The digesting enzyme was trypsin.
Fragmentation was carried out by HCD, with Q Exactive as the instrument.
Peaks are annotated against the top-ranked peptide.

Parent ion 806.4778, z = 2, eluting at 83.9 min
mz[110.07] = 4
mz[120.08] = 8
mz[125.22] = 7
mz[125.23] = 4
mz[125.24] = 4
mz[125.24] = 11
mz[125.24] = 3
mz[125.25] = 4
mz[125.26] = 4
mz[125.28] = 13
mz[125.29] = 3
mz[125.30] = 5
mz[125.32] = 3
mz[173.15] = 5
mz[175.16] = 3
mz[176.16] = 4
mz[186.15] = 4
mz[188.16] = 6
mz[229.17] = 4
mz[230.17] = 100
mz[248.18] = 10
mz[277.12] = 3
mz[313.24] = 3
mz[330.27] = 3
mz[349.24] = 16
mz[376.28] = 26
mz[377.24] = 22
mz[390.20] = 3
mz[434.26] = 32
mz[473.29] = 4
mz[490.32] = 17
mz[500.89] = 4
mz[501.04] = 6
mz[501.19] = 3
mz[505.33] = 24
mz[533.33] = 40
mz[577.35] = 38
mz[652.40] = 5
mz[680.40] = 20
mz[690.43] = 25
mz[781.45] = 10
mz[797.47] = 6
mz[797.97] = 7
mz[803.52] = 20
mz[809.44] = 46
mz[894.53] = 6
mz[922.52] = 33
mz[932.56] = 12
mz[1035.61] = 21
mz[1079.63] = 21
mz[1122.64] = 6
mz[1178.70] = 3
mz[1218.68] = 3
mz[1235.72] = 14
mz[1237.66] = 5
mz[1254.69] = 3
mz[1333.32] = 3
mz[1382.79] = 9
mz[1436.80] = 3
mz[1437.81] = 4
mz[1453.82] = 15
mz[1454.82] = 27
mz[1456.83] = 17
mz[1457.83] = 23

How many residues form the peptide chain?
Its length is 10 residues.

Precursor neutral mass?
1610.941 Da; that is (m/z − 1.00728) times 2.

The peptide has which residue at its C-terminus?
K (lysine).

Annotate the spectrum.
376.28 [y1 +K[TMT6plex]]; 490.32 [y2 +N]; 577.35 [y3 +S]; 690.43 [y4 +L]; 803.52 [y5 +L]; 932.56 [y6 +E]; 1079.63 [y7 +F]; 1178.70 [y8 +V]; 1235.72 [y9 +G]; 377.24 [b1 +[TMT6plex]-F]; 434.26 [b2 +G]; 533.33 [b3 +V]; 680.40 [b4 +F]; 809.44 [b5 +E]; 922.52 [b6 +L]; 1035.61 [b7 +L]; 1122.64 [b8 +S]; 473.29 [y2-NH3]; 1218.68 [b9-H2O]; 349.24 [a1]; 505.33 [a3]; 652.40 [a4]; 781.45 [a5]; 894.53 [a6]; 797.47 [precursor-H2O++]; 797.97 [precursor-NH3++]; 277.12 [internal FE]; 390.20 [internal FEL]; 120.08 [imm F]; 230.17 [tag ion]

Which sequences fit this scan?
  [TMT6plex]-FGVFELLSNK[TMT6plex] 0.99